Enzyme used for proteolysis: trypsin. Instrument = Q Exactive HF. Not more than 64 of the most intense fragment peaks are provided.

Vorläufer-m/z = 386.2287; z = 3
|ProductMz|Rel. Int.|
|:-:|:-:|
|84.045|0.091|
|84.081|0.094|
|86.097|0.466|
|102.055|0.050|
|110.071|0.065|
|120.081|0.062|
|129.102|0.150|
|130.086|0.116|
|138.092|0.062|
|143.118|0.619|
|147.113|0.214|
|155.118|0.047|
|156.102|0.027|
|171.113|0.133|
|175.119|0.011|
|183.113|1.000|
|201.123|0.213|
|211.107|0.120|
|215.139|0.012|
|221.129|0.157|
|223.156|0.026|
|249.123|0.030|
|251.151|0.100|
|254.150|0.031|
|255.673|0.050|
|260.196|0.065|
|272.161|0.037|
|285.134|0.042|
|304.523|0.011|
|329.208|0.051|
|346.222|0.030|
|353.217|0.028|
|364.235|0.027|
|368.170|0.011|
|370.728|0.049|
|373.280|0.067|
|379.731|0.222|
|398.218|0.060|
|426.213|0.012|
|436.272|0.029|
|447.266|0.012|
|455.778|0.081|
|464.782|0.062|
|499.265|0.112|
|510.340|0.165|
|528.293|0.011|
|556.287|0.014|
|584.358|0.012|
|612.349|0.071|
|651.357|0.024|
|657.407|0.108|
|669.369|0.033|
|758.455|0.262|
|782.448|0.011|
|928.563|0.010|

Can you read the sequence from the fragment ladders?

The precursor m/z of 386.2287 at charge 3+ translates to a neutral mass of 1155.664 Da.

From a start of water plus a proton (19.018), the y ions read from the C-terminal end:
y1 147.113: +128.095 = K
y2 260.196: +113.083 = L/I
y3 373.280: +113.084 = L/I
y4 510.340: +137.060 = H
y5 657.407: +147.067 = F
y6 758.455: +101.048 = T
y8 928.563: +170.108 = possibly A + V, or G + L/I (order not shown)
Last y ion to MH+: 228.11 = possibly D + L/I, or E + V, or M + P (order not shown)

Result: [gap 228.11][gap 170.108]TFHLLK, incomplete where a mass is shown. Leu and Ile weigh the same, so both are written L.

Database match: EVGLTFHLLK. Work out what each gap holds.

The gap of 228.11 is EV, calculated 228.111.
The gap of 170.108 is GL, calculated 170.106.
The whole peptide comes to 1155.665 Da, against 1155.664 measured.

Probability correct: 99%
Peak assignments:
143.118	internal GL-CO
86.097	imm. L/I
758.455	y6
379.731	y6^2+
147.113	y1
201.123	a2
510.340	y4
221.129	internal TF-CO
129.102	y1-H2O
171.113	internal GL
211.107	b2-H2O
130.086	y1-NH3
499.265	internal LTFH
657.407	y5
251.151	internal HL
84.081	imm. K-NH3
84.045	imm. E-H2O
455.778	y8-H2O^2+
373.280	y3
260.196	y2
110.071	imm. H
120.081	imm. F
464.782	y8^2+
398.218	internal FHL
329.208	y5^2+
255.673	y4^2+
102.055	a1
370.728	y6-H2O^2+
285.134	internal FH
272.161	internal GLT
254.150	internal GLT-H2O
249.123	internal TF
436.272	y7^2+
364.235	internal HLL
223.156	internal HL-CO
215.139	internal LT
928.563	y8